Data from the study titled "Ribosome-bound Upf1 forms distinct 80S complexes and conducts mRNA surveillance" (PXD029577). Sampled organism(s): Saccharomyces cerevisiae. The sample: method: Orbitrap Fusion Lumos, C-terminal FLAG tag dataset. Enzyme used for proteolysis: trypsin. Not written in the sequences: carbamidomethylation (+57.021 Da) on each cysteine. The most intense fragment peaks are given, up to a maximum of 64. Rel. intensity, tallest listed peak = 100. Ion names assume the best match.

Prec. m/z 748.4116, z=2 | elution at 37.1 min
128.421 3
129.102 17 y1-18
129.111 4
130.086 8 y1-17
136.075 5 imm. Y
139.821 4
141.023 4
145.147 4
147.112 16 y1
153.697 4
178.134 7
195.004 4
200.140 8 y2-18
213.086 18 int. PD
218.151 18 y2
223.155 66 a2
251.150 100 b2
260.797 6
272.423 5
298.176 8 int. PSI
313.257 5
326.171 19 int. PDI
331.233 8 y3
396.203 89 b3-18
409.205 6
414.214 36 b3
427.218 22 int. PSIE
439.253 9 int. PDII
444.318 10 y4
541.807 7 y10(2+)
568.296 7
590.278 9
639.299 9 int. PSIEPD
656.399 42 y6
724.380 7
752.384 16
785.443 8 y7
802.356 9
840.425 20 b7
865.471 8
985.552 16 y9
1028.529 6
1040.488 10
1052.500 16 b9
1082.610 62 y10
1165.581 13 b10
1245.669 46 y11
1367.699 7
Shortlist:
1. HLYPSIEPDIIAK (prob. 0.99)
Mods: none
Precursor mass error: +0.3 ppm
Bonds covered: 9 of 12
From protein: Midasin (MDN1, Q12019)
Observed mass: 1494.809 Da
Stretches of unproven order: H1-L2, S5-I6, P8-D9